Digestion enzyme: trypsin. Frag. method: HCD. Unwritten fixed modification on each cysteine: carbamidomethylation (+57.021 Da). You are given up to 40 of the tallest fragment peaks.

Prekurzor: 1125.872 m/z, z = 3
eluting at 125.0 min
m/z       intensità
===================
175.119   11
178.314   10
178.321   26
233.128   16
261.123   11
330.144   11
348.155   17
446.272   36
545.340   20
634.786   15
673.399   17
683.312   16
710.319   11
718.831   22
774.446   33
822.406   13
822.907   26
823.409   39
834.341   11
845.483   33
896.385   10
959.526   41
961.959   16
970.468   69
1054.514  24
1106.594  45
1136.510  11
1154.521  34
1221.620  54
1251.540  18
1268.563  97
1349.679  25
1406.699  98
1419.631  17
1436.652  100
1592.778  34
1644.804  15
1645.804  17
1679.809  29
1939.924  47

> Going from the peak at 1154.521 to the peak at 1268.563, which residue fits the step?
The gap comes to 114.042. The residue that fits is asparagine (N), residue mass 114.043.

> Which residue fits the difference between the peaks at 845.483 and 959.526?
The spacing of 114.043 matches asparagine (N), whose residue mass is 114.043.

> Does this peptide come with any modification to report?
No, none to report.

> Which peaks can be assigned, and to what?
y1: 175.12
y4: 446.27
y5: 545.34
y6: 673.40
y7: 774.45
y8: 845.48
y9: 959.53
y10: 1106.59
y11: 1221.62
y12: 1349.68
y13: 1406.70
y14: 1592.78
y15: 1679.81
y17: 1939.92
y17++: 970.47
y19++: 1054.51
b12: 1154.52
b13: 1268.56
b13++: 634.79
b14++: 683.31
b15: 1436.65
b15++: 718.83
y17-NH3++: 961.96
b12-H2O: 1136.51
b13-NH3: 1251.54
b15-NH3: 1419.63
b15-NH3++: 710.32
internal-PY-CO: 233.13
internal-PY: 261.12
internal-PYS-H2O: 330.14
internal-PYS: 348.16

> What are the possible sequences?
GPFASGGDHNTLNPAPYSWGQDFNATQVSALR
Posterior probability: 90%

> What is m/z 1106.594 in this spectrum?
The peak at m/z 1106.594 belongs to y10, i.e. the last 10 residues (FNATQVSALR), charge 1+.

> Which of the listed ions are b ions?
b12, b13, b14 and b15.